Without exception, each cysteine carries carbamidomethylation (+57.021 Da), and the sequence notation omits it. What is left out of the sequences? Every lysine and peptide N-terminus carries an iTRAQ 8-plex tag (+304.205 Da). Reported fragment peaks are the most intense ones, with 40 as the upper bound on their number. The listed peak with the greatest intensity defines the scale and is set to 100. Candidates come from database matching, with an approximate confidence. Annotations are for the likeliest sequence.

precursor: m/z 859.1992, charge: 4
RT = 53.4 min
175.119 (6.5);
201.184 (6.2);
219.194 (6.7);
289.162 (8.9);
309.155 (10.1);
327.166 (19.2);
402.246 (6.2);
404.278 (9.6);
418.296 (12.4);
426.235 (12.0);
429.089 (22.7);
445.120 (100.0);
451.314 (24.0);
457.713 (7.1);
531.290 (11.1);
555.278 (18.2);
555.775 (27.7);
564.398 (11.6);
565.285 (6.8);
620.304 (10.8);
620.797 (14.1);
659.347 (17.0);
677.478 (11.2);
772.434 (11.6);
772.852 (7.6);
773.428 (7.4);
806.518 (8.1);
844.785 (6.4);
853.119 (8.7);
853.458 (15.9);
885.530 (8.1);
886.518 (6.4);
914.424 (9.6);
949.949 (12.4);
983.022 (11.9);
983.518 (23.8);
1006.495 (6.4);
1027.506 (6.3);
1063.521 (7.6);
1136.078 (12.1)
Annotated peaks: 175.12 y1+, 289.16 y2+, 402.25 y3+, 404.28 b1+, 531.29 y4+, 659.35 y5+, 772.43 y6+, 773.43 y6+ iso1, 885.53 y7+, 886.52 y7+ iso1, 914.42 b5+, 983.02 y17++, 983.52 y17++ iso1, 1027.51 b6+
Peptide candidates:
1. VM[+15.9949]SEM[+15.9949]LTELVPTQVEPADLELLQELNR | fairly confident
Molecular formula: C141[13C]7H249N36[15N]O51S2 | Cleavages seen: 11 of 26 | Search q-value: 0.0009 | From protein: Target of myb1 homolog (Chicken), isoform CRA_a (Tom1, A6JY95) | Neutral mass: 3432.768 Da | Order taken from the database: M2-M5, T7-V10, P11-E20

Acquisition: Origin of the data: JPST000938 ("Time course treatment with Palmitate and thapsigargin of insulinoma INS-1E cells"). Sample source (organism): Rattus rattus. Digested with trypsin. Measured on LTQ Orbitrap Velos (HCD).